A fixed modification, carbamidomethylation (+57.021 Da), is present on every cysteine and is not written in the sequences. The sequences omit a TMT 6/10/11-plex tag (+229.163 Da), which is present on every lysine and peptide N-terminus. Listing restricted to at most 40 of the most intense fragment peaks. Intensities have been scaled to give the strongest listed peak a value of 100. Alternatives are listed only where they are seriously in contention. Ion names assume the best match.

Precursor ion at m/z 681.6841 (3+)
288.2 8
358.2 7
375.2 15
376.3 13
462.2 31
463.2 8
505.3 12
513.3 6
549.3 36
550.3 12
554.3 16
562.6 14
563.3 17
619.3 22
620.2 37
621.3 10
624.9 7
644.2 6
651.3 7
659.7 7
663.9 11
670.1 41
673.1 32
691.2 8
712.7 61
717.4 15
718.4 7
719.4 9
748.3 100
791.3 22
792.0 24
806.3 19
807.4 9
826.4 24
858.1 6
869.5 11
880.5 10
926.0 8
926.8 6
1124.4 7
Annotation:
y2	288.2
b1	358.2
y3	375.2
y4	462.2
y4 13C	463.2
y5	549.3
y5 13C	550.3
b3	554.3
b8^2	619.3
y6	620.2
y6 13C	621.3
y12^2	663.9
y7	691.2
b10^2	712.7
b4	717.4
b4 13C	718.4
b11^2	748.3
b12^2	791.3
y8	806.3
y8 13C	807.4
b13-18^2 or b13-17^2	826.4
b14-18^2	869.5
b5	880.5
b15-18^2	926.0
b7	1124.4
Interpretation: QPVYYDELDAASSSLR (high)
Modifications: only the fixed ones
Explained intensity: 71%
Protein match: Pleckstrin homology domain-containing family A member 6 (PLEKHA6, Q9Y2H5)
Residues: 430-445

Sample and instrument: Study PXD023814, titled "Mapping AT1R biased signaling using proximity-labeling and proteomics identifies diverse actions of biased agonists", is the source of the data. The material is from Homo sapiens. Experimental condition: material: cells (streptavidin-enriched proximity-labeled proteins); genotype: doxycycline-inducible AT1R-APEX overexpression; extract: biotin-streptavidin enrichment; method: TMT multiplexed labeling, Orbitrap. The digestion used trypsin. The experiment used CID for fragmentation. Fragment m/z values are accurate only to about 0.5.